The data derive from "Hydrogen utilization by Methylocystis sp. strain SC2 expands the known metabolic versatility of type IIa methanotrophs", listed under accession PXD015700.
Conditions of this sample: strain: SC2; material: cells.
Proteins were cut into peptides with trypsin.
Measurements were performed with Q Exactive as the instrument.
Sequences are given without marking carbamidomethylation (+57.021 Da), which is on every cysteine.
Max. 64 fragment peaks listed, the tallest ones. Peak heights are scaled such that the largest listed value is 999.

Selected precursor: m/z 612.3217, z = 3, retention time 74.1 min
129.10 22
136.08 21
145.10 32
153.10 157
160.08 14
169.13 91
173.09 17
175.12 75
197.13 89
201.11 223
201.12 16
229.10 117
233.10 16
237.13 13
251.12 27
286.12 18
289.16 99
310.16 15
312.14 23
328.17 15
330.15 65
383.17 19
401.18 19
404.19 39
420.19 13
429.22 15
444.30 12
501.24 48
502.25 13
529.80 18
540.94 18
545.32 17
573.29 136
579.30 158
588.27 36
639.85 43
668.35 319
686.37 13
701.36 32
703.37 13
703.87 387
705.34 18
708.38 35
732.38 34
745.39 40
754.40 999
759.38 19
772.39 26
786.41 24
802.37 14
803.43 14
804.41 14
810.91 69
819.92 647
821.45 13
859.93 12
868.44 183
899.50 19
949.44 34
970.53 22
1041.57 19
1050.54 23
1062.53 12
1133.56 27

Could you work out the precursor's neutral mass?
M = (m/z − 1.00728) × 3 = 1833.943 Da.

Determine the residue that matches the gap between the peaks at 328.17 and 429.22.
Gap 101.05: threonine (T), residue mass 101.05.

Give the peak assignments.
175.12 -> y1 +R | 444.30 -> y3 +LR | 803.43 -> y6 +TEE | 529.80 -> y9++ +AAL | 639.85 -> y11++ +GY | 668.35 -> y12++ +G | 703.87 -> y13++ +A | 754.40 -> y14++ +T | 819.92 -> y15++ +M | 868.44 -> y16++ +P | 579.30 -> y16+++ | 197.13 -> b2 +VP | 328.17 -> b3 +M | 429.22 -> b4 +T | 1133.56 -> b12 | 786.41 -> y6-NH3 | 899.50 -> y7-NH3 | 970.53 -> y8-NH3 | 1041.57 -> y9-NH3 | 745.39 -> y14-H2O++ | 810.91 -> y15-H2O++ | 859.93 -> y16-NH3++ | 310.16 -> b3-H2O | 169.13 -> a2 | 145.10 -> int TA-CO | 173.09 -> int TA | 201.11 -> int PM-CO | 229.10 -> int PM | 233.10 -> int MT | 312.14 -> int PMT-H2O | 330.15 -> int PMT | 401.18 -> int PMTA | 136.08 -> imm. Y

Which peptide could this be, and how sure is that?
{"VPMTAGGYAALTEELRR": "very strong, 99%"}